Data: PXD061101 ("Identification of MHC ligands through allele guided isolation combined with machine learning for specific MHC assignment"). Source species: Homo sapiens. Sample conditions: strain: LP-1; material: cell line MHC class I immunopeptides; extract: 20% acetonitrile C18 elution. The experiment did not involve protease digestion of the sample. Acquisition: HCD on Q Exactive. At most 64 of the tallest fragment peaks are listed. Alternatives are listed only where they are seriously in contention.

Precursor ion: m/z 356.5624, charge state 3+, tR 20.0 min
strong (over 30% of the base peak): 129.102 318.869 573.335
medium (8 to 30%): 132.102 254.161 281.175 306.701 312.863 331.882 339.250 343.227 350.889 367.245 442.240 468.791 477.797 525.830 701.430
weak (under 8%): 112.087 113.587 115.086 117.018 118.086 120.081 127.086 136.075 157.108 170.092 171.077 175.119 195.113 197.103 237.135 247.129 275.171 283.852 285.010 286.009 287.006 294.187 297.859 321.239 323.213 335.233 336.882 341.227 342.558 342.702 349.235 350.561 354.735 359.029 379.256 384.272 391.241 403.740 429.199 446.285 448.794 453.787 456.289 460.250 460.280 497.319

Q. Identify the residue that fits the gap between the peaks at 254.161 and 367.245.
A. Observed 113.084, residue mass 113.084, matched to leucine or isoleucine (L/I).

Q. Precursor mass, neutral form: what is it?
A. Take the m/z, subtract 1.00728, multiply what remains by 3, and you get 1066.665 Da.

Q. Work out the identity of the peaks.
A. {"112.087": "immonium R-NH3", "132.102": "y1", "175.119": "b3-H2O++", "237.135": "b2-NH3", "254.161": "b2", "339.250": "a3", "342.702": "y6-NH3++", "349.235": "b3-H2O", "350.561": "prec-H2O+++", "350.889": "prec-NH3+++", "354.735": "b6++", "367.245": "b3", "442.240": "int(RGDI)", "456.289": "y8++", "460.280": "b8-NH3++", "468.791": "b8++", "573.335": "y5", "701.430": "y6"}

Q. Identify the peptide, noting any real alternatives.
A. RPIKRGDIL
Probability correct: 98%